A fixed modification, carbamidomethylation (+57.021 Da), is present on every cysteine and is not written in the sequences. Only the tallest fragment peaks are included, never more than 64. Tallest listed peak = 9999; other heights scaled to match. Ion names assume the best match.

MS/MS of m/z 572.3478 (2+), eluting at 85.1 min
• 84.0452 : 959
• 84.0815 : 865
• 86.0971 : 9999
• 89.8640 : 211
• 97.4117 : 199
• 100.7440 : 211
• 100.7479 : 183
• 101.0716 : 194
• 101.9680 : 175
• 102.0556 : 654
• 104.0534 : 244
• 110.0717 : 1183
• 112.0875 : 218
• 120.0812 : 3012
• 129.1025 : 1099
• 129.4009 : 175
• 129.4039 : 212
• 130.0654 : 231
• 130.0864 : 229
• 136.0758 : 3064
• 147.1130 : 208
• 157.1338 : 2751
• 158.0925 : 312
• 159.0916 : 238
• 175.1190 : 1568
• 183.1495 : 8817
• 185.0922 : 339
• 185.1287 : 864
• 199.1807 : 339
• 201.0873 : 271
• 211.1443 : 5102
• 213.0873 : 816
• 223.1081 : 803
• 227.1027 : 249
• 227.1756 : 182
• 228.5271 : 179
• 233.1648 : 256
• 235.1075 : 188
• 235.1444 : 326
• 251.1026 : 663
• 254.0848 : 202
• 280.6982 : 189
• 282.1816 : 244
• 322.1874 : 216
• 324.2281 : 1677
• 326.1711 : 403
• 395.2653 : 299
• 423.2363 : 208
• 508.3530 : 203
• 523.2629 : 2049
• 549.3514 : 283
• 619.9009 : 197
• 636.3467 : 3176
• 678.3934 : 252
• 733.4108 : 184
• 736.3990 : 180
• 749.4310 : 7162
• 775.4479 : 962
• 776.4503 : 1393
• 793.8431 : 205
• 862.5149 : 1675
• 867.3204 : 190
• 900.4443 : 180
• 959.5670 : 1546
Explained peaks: 175.1190 -> y1; 322.1874 -> y2; 523.2629 -> y4; 636.3467 -> y5; 749.4310 -> y6; 862.5149 -> y7; 959.5670 -> y8; 185.1287 -> b2; 282.1816 -> b3; 395.2653 -> b4; 508.3530 -> b5; 158.0925 -> y1-NH3; 157.1338 -> a2; 183.1495 -> internal LP-CO; 199.1807 -> internal IL-CO; 211.1443 -> internal LP; 227.1756 -> internal IL; 324.2281 -> internal LPI; 86.0971 -> Imm-L/I; 112.0875 -> Imm-R-NH3; 120.0812 -> Imm-F
Candidate: ALPILISNFR
Estimated confidence: 0.99
Chemical formula: C54H90N14O13
Bonds covered: 7 of 9
Apparently also in the isolation window: DPLFSYVDPEVFKR (3+), giving 213.0873 -> b2; 326.1711 -> b3; 549.3514 -> y4; 678.3934 -> y5; 775.4479 -> y6

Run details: Proteins were proteolysed with trypsin. Measured on Q Exactive.